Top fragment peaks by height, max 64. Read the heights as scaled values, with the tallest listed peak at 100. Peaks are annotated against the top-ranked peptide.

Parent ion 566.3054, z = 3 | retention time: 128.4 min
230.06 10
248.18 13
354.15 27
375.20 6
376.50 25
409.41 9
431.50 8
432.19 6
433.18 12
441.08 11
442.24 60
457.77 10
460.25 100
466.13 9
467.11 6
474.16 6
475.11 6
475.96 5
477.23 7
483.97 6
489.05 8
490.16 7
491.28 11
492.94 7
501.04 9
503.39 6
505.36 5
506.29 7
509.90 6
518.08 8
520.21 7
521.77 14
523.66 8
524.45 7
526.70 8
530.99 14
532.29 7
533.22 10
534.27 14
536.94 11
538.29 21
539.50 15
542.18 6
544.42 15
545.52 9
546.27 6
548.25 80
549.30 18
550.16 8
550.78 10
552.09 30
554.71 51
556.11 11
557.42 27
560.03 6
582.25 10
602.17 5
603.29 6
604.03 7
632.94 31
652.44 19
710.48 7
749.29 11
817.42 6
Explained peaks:
- y4, 506.29
- y9²⁺, 548.25
- b4, 749.29
- y5-NH3, 603.29
ID: [TMT6plex]-DWAFINTNIFAR
ID confidence: 90%
Elemental formula: C77[13C]4H118N19[15N]O20
Theoretical neutral mass: 1695.8936 Da
Precursor mass error: +0.5 ppm
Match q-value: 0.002
From protein: Ribosome biogenesis protein SLX9 homolog (SLX9, Q9NSI2)
Residues: 44-55

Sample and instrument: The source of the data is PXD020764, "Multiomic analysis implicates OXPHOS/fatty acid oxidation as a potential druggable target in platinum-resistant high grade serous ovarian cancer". The origin of the sample is Homo sapiens. Recorded for this sample: material: cells; health: high grade serous ovarian cancer; extract: acetyl-lysine peptide enrichment (acetylome); multiplexed conditions: cell line pairs (platinum-sensitive and resistant), carboplatin 8 h, 24 h or vehicle, plus bridge channel. Enzyme: trypsin. These are CID spectra acquired on Orbitrap Fusion. The fragment scans are low resolution (about ±0.5 m/z).